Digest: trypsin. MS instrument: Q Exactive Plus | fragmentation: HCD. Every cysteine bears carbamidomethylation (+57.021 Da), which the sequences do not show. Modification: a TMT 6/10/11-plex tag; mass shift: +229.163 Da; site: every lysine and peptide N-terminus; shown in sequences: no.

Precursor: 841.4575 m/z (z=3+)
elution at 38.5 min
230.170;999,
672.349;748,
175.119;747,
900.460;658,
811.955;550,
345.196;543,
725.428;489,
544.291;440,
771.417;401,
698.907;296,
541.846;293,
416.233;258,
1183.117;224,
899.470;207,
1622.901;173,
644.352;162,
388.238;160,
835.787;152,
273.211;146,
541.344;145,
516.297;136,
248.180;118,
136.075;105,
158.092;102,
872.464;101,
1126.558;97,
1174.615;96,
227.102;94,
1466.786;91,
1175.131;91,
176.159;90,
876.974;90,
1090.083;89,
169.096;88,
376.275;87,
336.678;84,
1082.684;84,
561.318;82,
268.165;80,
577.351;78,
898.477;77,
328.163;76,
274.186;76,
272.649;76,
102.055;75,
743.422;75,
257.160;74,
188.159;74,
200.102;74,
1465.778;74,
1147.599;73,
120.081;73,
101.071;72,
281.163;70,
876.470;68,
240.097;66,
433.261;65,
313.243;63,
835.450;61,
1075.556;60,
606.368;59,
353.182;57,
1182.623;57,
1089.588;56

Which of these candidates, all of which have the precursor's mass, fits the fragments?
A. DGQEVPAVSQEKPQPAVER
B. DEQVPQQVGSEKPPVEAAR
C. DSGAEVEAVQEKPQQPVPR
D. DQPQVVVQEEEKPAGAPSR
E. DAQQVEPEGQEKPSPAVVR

Choice E, DAQQVEPEGQEKPSPAVVR. How many b and y ions match? 5 for A, 4 for B, 4 for C, 4 for D and 22 for E.

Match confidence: 99%
Fragment ions:
| m/z | ion |
|---|---|
| 101.071 | immonium Q |
| 102.055 | immonium E |
| 158.092 | y1-17 |
| 169.096 | internal PA |
| 175.119 | y1 |
| 200.102 | internal AQ |
| 227.102 | internal EP |
| 230.170 | whole tag |
| 257.160 | y2-17 |
| 268.165 | internal PAV |
| 274.186 | y2 |
| 328.163 | internal AQQ |
| 345.196 | b1 |
| 353.182 | internal PSPA |
| 388.238 | a2 |
| 416.233 | b2 |
| 516.297 | a3 |
| 541.344 | y5 |
| 541.846 | y8^2+ |
| 544.291 | b3 |
| 606.368 | y9^2+ |
| 644.352 | a4 |
| 672.349 | b4 |
| 698.907 | y11^2+ |
| 725.428 | y7 |
| 743.422 | a5 |
| 771.417 | b5 |
| 811.955 | y13^2+ |
| 835.450 | precursor-18^3+ |
| 835.787 | precursor-17^3+ |
| 872.464 | a6 |
| 876.470 | y14^2+ |
| 876.974 | y14^2+ isotope |
| 898.477 | internal PEGQEK |
| 899.470 | b12^2+ |
| 900.460 | b6 |
| 1075.556 | b16^2+ |
| 1082.684 | y8 |
| 1089.588 | y18^2+ |
| 1090.083 | y18^2+ isotope |
| 1126.558 | b8 |
| 1174.615 | b18^2+ |
| 1622.901 | y13 |